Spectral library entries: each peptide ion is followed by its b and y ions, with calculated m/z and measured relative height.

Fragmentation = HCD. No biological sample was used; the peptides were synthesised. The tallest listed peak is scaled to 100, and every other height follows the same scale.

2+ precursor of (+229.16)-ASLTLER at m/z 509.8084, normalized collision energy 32
175.119	100	y1
301.207	12	b1
304.162	2	y2
388.239	10	b2
417.246	2	y3
501.323	27	b3
518.293	3	y4
602.371	58	b4
631.377	5	y5
715.455	40	b5
718.409	20	y6
844.498	64	b6

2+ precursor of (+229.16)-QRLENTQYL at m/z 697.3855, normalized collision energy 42
132.102	27	y1
295.165	40	y2
358.229	30	b1
378.732	53	b4++
423.224	1	y3
435.753	49	b5++
486.277	58	b6++
524.271	1	y4
550.307	100	b7++
627.414	4	b3
631.838	8	b8++
756.457	17	b4
870.500	20	b5
971.547	20	b6
1036.542	4	y8
1099.606	20	b7

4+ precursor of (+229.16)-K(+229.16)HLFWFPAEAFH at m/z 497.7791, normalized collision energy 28
156.077	36	y1
279.862	2	b3+++
303.145	9	y2
328.885	4	b4+++
336.161	56	y6++
362.747	6	b2++
374.182	6	y3
390.911	29	b5+++
409.695	3	y7++
419.289	23	b3++
439.934	27	b6+++
472.285	2	b7+++
492.823	100	b4++
503.225	13	y4
574.262	19	y5
585.863	98	b5++
659.397	58	b6++
671.315	74	y6
818.383	3	y7

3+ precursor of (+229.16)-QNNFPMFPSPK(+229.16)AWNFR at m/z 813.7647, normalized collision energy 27
120.081	56	F immonium
175.119	28	y1
358.229	28	b1
436.230	6	y3
472.272	17	b2
574.332	28	y7++
586.315	67	b3
622.310	11	y4
666.375	83	y9++
693.347	11	y5
733.383	100	b4
739.909	28	y10++
805.429	11	y11++
830.436	6	b5
853.956	50	y12++
873.974	6	b11++
909.492	6	b12++
927.490	11	y13++
961.476	56	b6
984.511	6	y14++
1041.533	17	y15++
1059.553	6	b14++
1108.545	33	b7
1133.088	22	b15++
1147.657	28	y7
1234.689	11	y8
1292.630	6	b9
1331.742	72	y9
1478.811	11	y10
1706.904	17	y12

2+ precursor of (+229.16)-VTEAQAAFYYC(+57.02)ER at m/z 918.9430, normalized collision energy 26
175.119	89	y1
329.239	96	b1
430.286	69	b2
464.192	13	y3
559.329	53	b3
627.255	19	y4
630.366	32	b4
758.425	41	b5
790.319	14	y5
829.462	41	b6
900.499	100	b7
937.387	22	y6
1008.424	38	y7
1047.567	43	b8
1079.462	29	y8
1207.520	27	y9
1210.631	21	b9
1278.557	52	y10
1373.694	10	b10
1407.600	21	y11
1508.647	94	y12
1662.767	25	b12

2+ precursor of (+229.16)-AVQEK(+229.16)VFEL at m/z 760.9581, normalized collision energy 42
301.207	100	b1
400.276	54	b2
507.821	50	b5++
528.334	32	b3
557.355	23	b6++
630.889	13	b7++
657.377	32	b4
695.411	10	b8++
864.539	9	y5
993.582	5	y6
1014.635	2	b5
1121.640	5	y7
1220.709	4	y8

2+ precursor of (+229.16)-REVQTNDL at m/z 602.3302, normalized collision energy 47
132.102	52	y1
247.129	36	y2
371.724	96	b4++
386.271	49	b1
422.248	35	b5++
479.269	49	b6++
515.314	46	b2
536.783	43	b7++
614.382	100	b3
742.441	33	b4
843.489	13	b5
957.531	9	b6
1072.558	3	b7

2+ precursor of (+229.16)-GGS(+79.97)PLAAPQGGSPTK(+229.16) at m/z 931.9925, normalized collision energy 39
287.192	15	b1
344.213	36	b2
376.276	69	y1
477.323	9	y2
500.785	3	y8++
511.211	10	b3
574.376	100	y3
661.408	20	y4
718.430	13	y5
721.348	11	b5
775.451	37	y6
792.385	12	b6
863.423	7	b7
903.510	8	y7
1000.562	95	y8
1071.600	26	y9
1142.637	12	y10
1255.721	3	y11
1352.774	12	y12

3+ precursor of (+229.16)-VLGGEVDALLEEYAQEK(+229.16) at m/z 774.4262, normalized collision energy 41
329.239	24	b1
376.276	72	y1
442.323	21	b2
499.344	14	b3
505.318	54	y2
556.366	17	b4
633.377	42	y3
685.408	100	b5
704.414	41	y4
784.477	14	b6
867.477	18	y5
899.504	82	b7
970.541	86	b8
996.520	9	y6
1083.625	27	b9
1125.562	8	y7
1196.709	4	b10
1238.647	2	y8
1325.751	2	b11

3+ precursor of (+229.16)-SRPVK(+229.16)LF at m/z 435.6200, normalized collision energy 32
166.086	41	y1
237.155	93	b2++
279.170	48	y2
317.202	44	b1
416.778	22	y5++
473.303	22	b2
494.829	56	y6++
636.428	100	y3
669.424	22	b4
832.549	63	y5

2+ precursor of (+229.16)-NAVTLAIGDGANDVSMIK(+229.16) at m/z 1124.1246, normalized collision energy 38
344.213	59	b1
376.276	88	y1
415.250	100	b2
489.360	41	y2
514.319	98	b3
615.366	92	b4
620.400	31	y3
707.432	54	y4
728.450	71	b5
799.488	99	b6
806.501	43	y5
912.572	29	b7
921.528	13	y6
969.593	4	b8
1035.571	10	y7
1084.620	21	b9
1106.608	6	y8
1141.641	4	b10
1163.629	35	y9
1212.679	4	b11
1278.656	7	y10
1335.678	31	y11
1441.748	8	b13
1448.762	13	y12
1519.799	11	y13

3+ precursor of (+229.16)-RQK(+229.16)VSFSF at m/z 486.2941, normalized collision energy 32
166.086	100	y1
193.639	14	b1++
253.118	60	y2
472.276	23	y6++
529.348	24	b5++
602.882	38	b6++
646.398	25	b7++